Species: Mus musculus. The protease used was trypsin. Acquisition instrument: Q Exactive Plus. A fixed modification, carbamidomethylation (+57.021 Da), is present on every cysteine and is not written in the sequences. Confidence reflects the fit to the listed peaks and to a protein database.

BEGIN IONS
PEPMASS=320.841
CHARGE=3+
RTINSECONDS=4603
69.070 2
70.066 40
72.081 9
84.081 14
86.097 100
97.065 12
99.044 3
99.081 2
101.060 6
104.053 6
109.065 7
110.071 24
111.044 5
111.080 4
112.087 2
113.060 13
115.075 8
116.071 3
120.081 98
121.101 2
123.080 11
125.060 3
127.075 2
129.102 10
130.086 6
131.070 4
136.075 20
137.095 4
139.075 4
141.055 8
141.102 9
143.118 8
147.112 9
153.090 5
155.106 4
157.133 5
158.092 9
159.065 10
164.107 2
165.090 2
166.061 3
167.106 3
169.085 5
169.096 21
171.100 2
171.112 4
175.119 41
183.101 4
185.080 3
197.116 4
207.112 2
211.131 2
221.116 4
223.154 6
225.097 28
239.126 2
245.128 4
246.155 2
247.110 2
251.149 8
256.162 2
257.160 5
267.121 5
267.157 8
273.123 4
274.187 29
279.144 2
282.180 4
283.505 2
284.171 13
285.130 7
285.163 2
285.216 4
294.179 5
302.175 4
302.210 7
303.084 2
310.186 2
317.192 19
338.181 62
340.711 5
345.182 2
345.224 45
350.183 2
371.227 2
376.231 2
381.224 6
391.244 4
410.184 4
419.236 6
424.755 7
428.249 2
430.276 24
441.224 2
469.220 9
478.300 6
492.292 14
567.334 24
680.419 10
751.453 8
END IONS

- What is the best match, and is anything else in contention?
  {"SHLMFAVR": 0.99}

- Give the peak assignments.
  175.119 y1
274.187 y2
345.224 y3
492.292 y4
225.097 b2
338.181 b3
469.220 b4
158.092 y1-NH3
257.160 y2-NH3
310.186 a3
441.224 a4
143.118 internal-AV-CO
171.112 internal-AV
223.154 internal-HL-CO
251.149 internal-HL
72.081 Imm-V
86.097 Imm-L/I
104.053 Imm-M
110.071 Imm-H
112.087 Imm-R-NH3
120.081 Imm-F
Probable co-eluting peptide: LPALHIAAR, charge 3, m/z 321.20; its peaks: y2 246.155, b3 282.180, y3 317.192, y4 430.276, y5 567.334, y6 680.419, y7 751.453